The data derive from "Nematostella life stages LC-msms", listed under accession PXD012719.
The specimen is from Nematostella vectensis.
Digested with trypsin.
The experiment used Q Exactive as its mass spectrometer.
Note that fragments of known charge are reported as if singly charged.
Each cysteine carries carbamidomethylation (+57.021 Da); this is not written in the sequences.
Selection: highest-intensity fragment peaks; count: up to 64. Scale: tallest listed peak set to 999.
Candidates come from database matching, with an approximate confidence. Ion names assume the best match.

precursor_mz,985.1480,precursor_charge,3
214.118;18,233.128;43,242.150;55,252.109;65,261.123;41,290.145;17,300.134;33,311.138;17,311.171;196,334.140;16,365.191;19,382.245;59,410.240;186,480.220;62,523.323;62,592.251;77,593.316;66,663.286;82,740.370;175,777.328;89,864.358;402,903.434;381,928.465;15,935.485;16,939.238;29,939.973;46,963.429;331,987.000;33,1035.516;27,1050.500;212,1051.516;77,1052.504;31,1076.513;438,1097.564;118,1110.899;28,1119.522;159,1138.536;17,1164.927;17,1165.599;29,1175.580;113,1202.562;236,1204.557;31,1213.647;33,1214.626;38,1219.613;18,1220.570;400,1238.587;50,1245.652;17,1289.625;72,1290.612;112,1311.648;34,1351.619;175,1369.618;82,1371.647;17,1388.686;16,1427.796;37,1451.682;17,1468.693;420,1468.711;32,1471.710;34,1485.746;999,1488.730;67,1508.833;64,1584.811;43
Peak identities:
mz,ion
214.118,VN internal
252.109,b2
290.145,y2
311.138,FY internal
311.171,PVN internal
365.191,b3
410.240,VPVN internal
480.220,b4
523.323,PVNVL internal
592.251,y5
663.286,y6
740.370,b6
777.328,y7
864.358,y8
903.434,b7
963.429,y9
987.000,b17-H2O++
1050.500,b8
1076.513,y10
1119.522,b9-H2O
1175.580,y11
1220.570,b10-H2O
1238.587,b10
1289.625,y12
1351.619,b11-H2O
1369.618,b11
1388.686,y13
1468.693,b12
1468.711,y14-NH3
1485.746,y14
1584.811,y15
Shortlist: {"NHLDIFYFSTMVPVNVLVSNAGNMDR": "99%"}
PTMs: none; Chemical formula: C131H201N35O39S2; Theoretical neutral mass: 2952.4262 Da; Mass error: -1.4 ppm; Matched intensity: 78%; Protein match: AP complex subunit beta (NEMVEDRAFT_v1g190491, A7SJK8); Position in protein: 811-836; Species: Nematostella vectensis